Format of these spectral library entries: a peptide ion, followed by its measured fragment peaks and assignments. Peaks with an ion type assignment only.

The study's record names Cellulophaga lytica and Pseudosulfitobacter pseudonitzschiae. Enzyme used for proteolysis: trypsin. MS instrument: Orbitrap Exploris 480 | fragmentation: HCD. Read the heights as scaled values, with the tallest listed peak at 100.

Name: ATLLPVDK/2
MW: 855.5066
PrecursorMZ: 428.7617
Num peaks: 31
129.102 7 y1-H2O
130.086 3 y1-NH3
145.097 25 a2
147.113 6 y1
155.081 4 b2-H2O
169.134 6 int. PV-CO
173.092 17 b2
183.149 3 int. LP-CO
187.144 10 int. TL-CO
197.129 6 int. PV
199.181 7 int. LL-CO
211.145 4 int. LP
215.139 7 int. TL
227.175 5 int. LL
229.634 3 y4++
244.130 2 y2-H2O
262.140 19 y2
268.166 22 b3-H2O
286.176 5 b3
310.214 2 int. LPV
312.156 12 int. PVD
324.228 3 int. LLP
361.209 5 y3
419.757 2 precursor-H2O++
425.238 3 int. LPVD
440.250 5 y4-H2O
458.261 100 y4
553.334 4 y5-H2O
571.346 36 y5
684.430 33 y6
785.482 5 y7
Probability: 99%

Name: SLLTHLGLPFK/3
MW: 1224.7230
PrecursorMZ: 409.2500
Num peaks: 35
110.071 13 immonium H
120.081 1 immonium F
129.102 9 y1-H2O
130.086 7 y1-NH3
147.113 13 y1
173.128 100 a2
187.144 5 int. LT-CO
196.120 1 y3++
201.123 13 b2
211.120 2 int. TH-CO
215.139 3 int. LT
217.134 3 int. PF-CO
223.155 2 int. HL-CO
239.114 8 int. TH
245.128 3 int. PF
251.150 4 int. HL
294.182 5 y2
308.173 3 int. HLG
334.186 5 int. LTH-H2O
352.198 12 int. LTH
373.222 2 y3-H2O
391.234 24 y3
406.245 35 y7++
421.256 5 int. HLGL
447.762 2 y8-H2O++
456.769 19 y8++
465.280 3 int. LLTH
513.312 21 y9++
561.340 20 y5
569.851 2 y10++
570.351 2 y10++ M+1
674.424 23 y6
722.418 1 b7
811.483 11 y7
912.530 3 y8
Probability: 99%

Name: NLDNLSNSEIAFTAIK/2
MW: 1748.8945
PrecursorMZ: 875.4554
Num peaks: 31
120.081 13 immonium F
129.102 13 y1-H2O
147.113 14 y1
200.139 69 a2
211.108 7 b2-NH3
228.135 45 b2
230.078 12 int. DN
260.197 13 y2
326.134 6 b3-NH3
331.234 10 y3
343.160 28 b3
432.282 24 y4
440.178 11 b4-NH3
457.204 24 b4
542.294 9 a5
553.264 13 b5-NH3
570.287 30 b5
579.351 21 y5
640.294 7 b6-NH3
650.388 30 y6
763.477 16 y7
892.517 14 y8
979.549 25 y9
1093.589 34 y10
1162.614 6 y11-H2O
1163.600 10 y11-NH3
1180.622 100 y11
1293.706 21 y12
1407.752 18 y13
1505.748 6 y14-NH3
1522.776 26 y14
Probability: 99%